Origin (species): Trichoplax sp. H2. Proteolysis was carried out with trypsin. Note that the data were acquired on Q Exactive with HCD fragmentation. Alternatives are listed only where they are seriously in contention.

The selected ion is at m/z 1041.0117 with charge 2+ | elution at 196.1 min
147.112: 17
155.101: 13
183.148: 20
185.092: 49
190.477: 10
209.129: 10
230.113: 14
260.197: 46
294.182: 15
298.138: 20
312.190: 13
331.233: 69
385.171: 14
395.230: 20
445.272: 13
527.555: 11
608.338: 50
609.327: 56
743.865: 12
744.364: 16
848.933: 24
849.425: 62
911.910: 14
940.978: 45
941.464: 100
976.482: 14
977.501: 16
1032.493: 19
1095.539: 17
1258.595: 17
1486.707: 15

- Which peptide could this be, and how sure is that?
  (ac)-SAPSPITQYKDQDYNALK (confidence 99%)

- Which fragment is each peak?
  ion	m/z
y1	147.112
int. PS	185.092
int. TQ	230.113
y2	260.197
int. PIT-H2O	294.182
b3	298.138
int. PIT	312.190
y3	331.233
b4	385.171
int. PSPI	395.230
y4	445.272
y5	608.338
y12^2+	743.865
y12^2+ iso1	744.364
y14^2+	848.933
y16^2+	940.978
y17^2+	976.482
precursor-NH3^2+	1032.493
y12	1486.707

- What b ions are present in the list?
  b3 and b4.

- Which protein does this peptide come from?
  Calpain catalytic domain-containing protein (TRIADDRAFT_21543, B3RNL8, Trichoplax adhaerens), residues 2 to 19.